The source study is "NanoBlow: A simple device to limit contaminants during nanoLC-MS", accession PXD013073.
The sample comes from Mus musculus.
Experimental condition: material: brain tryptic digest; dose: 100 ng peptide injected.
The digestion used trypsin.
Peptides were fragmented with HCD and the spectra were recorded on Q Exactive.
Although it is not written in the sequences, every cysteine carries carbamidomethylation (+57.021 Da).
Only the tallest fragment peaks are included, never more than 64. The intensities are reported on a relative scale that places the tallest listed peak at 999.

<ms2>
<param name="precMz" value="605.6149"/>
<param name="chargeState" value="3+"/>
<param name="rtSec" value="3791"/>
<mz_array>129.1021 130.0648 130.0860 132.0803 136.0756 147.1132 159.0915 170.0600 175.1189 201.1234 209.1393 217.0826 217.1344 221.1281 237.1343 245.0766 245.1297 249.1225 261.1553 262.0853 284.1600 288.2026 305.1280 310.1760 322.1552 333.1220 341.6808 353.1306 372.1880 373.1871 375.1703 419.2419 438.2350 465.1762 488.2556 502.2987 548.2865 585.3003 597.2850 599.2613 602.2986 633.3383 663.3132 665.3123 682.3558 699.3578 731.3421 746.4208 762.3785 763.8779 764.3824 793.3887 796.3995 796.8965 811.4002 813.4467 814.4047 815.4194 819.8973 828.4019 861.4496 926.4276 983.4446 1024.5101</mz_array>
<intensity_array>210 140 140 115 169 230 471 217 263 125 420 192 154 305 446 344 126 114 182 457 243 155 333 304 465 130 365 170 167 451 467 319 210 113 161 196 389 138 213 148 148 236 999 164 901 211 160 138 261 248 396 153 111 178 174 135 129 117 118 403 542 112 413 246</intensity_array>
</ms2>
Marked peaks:
- y1, 147.1132
- y2, 310.1760
- y3, 438.2350
- y4, 585.3003
- y5, 682.3558
- y5^2, 341.6808
- y6, 811.4002
- y7, 926.4276
- y8, 983.4446
- b2, 262.0853
- b3, 375.1703
- b4, 488.2556
- b5, 602.2986
- b6, 731.3421
- y1-18, 129.1021
- y1-17, 130.0860
- y6-18, 793.3887
- int. PFQ, 373.1871
- immonium Y, 136.0756
Candidate peptides: {"TCLLNETGDEPFQYK": "99%"}
Formula: C79H119N19O28S | Mass error: +2.0 ppm | Cleavages seen: 13 of 14 | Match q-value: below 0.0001 | Order taken from the database: T1-C2